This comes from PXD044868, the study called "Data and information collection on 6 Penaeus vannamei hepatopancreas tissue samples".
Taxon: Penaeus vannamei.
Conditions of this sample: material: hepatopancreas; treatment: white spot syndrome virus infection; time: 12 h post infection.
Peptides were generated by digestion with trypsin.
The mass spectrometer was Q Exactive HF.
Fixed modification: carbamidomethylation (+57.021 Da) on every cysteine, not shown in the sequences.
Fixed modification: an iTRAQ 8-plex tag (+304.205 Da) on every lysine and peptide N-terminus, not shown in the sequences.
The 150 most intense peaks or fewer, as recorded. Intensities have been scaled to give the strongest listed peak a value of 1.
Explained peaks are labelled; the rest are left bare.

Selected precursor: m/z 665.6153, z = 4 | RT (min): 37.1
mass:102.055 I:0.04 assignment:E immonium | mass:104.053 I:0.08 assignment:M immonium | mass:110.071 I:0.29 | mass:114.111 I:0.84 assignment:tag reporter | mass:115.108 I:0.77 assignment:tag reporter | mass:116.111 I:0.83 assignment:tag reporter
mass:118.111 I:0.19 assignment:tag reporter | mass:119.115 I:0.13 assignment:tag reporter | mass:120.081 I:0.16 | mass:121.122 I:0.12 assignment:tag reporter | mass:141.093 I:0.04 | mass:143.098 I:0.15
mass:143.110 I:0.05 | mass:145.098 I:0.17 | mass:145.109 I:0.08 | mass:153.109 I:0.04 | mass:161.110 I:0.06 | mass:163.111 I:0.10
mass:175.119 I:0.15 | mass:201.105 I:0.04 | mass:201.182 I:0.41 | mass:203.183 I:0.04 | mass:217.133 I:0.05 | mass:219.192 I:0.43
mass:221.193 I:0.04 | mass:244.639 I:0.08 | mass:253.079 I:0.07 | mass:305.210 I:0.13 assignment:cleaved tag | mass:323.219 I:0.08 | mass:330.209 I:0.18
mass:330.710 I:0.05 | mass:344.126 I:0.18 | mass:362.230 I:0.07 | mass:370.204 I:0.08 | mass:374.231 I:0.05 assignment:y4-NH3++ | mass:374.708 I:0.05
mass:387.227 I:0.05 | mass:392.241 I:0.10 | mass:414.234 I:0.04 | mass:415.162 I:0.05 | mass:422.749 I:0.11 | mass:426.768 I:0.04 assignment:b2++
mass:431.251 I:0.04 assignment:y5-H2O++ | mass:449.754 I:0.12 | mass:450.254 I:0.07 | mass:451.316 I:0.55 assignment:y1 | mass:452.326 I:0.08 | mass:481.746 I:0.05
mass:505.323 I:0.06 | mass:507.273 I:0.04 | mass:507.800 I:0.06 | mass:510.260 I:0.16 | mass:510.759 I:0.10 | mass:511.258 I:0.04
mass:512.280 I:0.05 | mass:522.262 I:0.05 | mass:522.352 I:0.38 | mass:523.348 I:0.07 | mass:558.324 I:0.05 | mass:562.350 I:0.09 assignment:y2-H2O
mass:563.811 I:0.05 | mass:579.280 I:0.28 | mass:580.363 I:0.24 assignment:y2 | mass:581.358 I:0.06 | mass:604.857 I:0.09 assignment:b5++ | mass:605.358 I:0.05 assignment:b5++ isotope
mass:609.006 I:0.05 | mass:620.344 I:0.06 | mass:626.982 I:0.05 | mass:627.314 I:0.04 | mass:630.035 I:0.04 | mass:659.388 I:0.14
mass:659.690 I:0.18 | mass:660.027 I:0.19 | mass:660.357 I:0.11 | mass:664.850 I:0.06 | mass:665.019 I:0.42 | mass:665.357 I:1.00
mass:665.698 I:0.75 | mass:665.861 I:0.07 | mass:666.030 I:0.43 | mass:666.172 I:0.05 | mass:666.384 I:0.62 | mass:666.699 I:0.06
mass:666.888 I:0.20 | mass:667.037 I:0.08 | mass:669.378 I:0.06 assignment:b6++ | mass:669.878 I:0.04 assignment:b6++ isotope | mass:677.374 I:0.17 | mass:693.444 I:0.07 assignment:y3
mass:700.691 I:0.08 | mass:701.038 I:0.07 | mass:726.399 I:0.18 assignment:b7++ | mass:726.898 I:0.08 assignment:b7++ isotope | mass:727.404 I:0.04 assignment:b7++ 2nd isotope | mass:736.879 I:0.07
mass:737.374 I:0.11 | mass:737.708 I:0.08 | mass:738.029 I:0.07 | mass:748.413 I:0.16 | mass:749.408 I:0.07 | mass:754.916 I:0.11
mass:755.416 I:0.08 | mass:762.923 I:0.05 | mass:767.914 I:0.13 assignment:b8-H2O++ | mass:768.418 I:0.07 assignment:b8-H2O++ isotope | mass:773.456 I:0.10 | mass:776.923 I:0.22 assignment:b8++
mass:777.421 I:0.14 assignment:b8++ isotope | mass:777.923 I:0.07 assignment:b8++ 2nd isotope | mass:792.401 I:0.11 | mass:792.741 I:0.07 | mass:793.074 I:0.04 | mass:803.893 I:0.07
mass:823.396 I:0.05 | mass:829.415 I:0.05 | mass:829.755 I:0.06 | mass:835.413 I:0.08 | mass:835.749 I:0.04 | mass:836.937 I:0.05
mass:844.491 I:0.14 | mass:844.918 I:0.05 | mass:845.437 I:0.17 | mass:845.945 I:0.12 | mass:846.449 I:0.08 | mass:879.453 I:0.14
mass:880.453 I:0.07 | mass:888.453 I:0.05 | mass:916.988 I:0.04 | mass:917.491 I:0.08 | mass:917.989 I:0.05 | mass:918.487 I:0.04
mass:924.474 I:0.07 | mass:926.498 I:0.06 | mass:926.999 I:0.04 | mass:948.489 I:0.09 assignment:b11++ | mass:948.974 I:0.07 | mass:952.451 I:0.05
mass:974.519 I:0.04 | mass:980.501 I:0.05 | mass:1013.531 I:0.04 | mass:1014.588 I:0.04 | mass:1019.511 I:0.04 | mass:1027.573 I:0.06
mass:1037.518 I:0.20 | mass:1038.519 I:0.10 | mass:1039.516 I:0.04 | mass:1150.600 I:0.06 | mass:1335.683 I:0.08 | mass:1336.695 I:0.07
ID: KDQLDENTPMDALEK - 99%
Mods: only the fixed ones
Molecular formula: C93[13C]21H191N28[15N]3O38S
Matched intensity: 28%
Precursor neutral mass: 2658.432 Da
Order not fixed by the main ion series: K1-D2, Q3-D5, P9-D11